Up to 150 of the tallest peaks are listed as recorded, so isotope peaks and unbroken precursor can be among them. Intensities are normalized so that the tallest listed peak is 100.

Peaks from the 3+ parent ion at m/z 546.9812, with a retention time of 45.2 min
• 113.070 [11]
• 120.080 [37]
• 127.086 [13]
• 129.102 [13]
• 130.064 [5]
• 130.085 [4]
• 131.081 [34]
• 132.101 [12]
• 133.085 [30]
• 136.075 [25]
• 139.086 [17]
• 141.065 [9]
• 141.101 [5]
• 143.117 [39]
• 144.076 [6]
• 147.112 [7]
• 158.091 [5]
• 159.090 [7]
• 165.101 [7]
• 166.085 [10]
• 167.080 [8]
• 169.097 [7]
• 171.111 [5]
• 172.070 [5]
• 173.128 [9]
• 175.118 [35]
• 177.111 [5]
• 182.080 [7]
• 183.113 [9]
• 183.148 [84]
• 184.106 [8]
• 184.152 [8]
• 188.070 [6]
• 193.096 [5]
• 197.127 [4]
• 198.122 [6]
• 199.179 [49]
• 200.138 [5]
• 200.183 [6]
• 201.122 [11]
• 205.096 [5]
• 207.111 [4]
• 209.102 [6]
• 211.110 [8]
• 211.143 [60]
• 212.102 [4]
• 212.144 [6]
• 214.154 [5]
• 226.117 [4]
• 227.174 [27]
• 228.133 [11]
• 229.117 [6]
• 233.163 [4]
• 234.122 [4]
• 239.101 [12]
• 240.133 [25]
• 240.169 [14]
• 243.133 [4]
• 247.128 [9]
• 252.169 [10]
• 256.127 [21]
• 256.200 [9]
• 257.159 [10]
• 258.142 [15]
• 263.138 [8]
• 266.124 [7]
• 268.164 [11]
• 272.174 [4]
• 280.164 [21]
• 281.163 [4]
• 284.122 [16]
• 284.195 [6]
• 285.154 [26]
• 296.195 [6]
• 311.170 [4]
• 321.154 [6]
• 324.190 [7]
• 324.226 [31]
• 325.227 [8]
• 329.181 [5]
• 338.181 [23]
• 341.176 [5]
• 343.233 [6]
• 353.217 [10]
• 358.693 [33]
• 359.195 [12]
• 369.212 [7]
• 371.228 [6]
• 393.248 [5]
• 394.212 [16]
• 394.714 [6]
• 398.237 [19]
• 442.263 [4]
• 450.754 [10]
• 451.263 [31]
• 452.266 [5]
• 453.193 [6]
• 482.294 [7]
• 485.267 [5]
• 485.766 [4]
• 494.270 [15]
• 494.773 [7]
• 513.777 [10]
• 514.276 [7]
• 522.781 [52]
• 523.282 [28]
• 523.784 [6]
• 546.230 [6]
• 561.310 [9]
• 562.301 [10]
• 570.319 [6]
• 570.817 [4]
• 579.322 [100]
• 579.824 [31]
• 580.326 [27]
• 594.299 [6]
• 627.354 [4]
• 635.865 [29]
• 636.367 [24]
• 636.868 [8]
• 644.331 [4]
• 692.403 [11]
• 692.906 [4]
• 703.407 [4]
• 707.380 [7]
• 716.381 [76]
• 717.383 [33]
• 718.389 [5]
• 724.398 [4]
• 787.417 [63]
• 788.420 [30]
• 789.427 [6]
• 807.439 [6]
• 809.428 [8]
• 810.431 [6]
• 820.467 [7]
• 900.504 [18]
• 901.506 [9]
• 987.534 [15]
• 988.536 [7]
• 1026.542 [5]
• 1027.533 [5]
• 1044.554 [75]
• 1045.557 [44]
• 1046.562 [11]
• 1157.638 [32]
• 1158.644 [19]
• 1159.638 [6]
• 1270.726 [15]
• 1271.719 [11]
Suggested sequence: (cam)-TPILLGSLAHQIYR
Confidence in the match: 55%
Other contenders: none
Assigned peaks: 131.081 = a1, 136.075 = Y immonium, 143.117 = int(LG-CO), 158.091 = y1-NH3, 171.111 = int(LG), 173.128 = int(SL-CO), 175.118 = y1, 183.113 = int(SL-H2O), 183.148 = int(PI-CO), 184.152 = int(PI-CO) 13C, 199.179 = int(IL-CO), 200.183 = int(IL-CO) 13C, 201.122 = int(SL), 209.102 = int(AH), 211.143 = int(PI), 227.174 = int(IL), 228.133 = a2, 240.133 = int(LGS-H2O), 256.127 = b2, 258.142 = int(LGS), 266.124 = int(HQ), 284.195 = int(LLG), 321.154 = y2-NH3, 324.226 = int(PIL), 325.227 = int(PIL) 13C, 329.181 = int(GSLA), 338.181 = y2, 358.693 = y5++, 359.195 = y5++ 13C, 369.212 = b3, 371.228 = int(LLGS), 394.212 = y6++, 394.714 = y6++ 13C, 450.754 = y7++, 451.263 = y3, 452.266 = y3 13C, 482.294 = b4, 485.267 = y8-H2O++, 485.766 = y8-H2O++ 13C, 494.270 = y8++, 494.773 = y8++ 13C, 513.777 = y9-H2O++, 514.276 = y9-H2O++ 13C, 522.781 = y9++, 523.282 = y9++ 13C, 523.784 = y9++ 13C2, 561.310 = y4-H2O, 562.301 = y4-NH3, 570.319 = y10-H2O++, 570.817 = y10-H2O++ 13C, 579.322 = y4, 580.326 = y4 13C, 627.354 = y11-NH3++, 635.865 = y11++, 636.367 = y11++ 13C, 636.868 = y11++ 13C2, 692.403 = y12++, 692.906 = y12++ 13C, 716.381 = y5, 717.383 = y5 13C, 718.389 = y5 13C2, 724.398 = b13-NH3++, 787.417 = y6, 788.420 = y6 13C, 789.427 = y6 13C2, 900.504 = y7, 901.506 = y7 13C, 987.534 = y8, 988.536 = y8 13C, 1026.542 = y9-H2O, 1027.533 = y9-NH3, 1044.554 = y9, 1045.557 = y9 13C, 1046.562 = y9 13C2, 1157.638 = y10, 1158.644 = y10 13C, 1159.638 = y10 13C2, 1270.726 = y11, 1271.719 = y11 13C

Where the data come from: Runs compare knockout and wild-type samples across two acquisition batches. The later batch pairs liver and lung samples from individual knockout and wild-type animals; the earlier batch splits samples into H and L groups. Conditions of this sample: genotype: wild type. Peptides were produced with trypsin as the protease. The data were collected using HCD fragmentation.